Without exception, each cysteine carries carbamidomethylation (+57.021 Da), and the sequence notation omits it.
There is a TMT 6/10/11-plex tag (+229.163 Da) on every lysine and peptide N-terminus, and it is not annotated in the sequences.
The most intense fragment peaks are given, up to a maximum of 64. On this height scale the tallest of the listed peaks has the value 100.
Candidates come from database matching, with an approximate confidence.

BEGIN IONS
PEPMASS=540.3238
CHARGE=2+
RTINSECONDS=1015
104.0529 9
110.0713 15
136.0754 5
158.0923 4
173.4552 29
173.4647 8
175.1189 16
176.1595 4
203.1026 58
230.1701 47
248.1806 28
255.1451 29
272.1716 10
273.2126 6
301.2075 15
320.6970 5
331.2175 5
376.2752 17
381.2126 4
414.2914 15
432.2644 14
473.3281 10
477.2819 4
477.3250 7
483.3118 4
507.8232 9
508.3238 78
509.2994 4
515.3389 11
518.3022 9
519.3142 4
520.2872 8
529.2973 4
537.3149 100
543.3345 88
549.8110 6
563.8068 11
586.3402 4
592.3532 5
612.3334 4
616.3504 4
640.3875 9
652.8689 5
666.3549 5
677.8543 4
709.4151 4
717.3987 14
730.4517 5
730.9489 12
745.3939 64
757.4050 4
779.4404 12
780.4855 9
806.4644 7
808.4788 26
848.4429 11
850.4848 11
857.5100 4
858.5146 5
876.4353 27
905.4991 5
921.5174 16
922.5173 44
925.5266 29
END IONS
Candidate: ALEPPAPR (confidence 99%)
Elemental formula: C46[13C]4H83N12[15N]O13; Theoretical neutral mass: 1078.6338 Da; Error: -0.7 ppm; Share of listed intensity explained: 39%; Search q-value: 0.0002; Protein: Ubiquitin carboxyl-terminal hydrolase 40 (USP40, Q9NVE5); Location: 28-35; Order taken from the database: P5-A6
Fragment assignments:
175.1189	y1
272.1716	y2
537.3149	y5
666.3549	y6
779.4404	y7
301.2075	b1
414.2914	b2
543.3345	b3
640.3875	b4
808.4788	b6
158.0923	y1-NH3
255.1451	y2-NH3
520.2872	y5-NH3
273.2126	a1
515.3389	a3
780.4855	a6
230.1701	intact tag

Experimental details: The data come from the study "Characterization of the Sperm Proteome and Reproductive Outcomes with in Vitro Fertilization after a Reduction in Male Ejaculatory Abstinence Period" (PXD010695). The sample originates from Homo sapiens. The sample: material: sperm from semen; clinical group: normal. The protease used was trypsin. Run on Orbitrap Fusion, fragmented with HCD.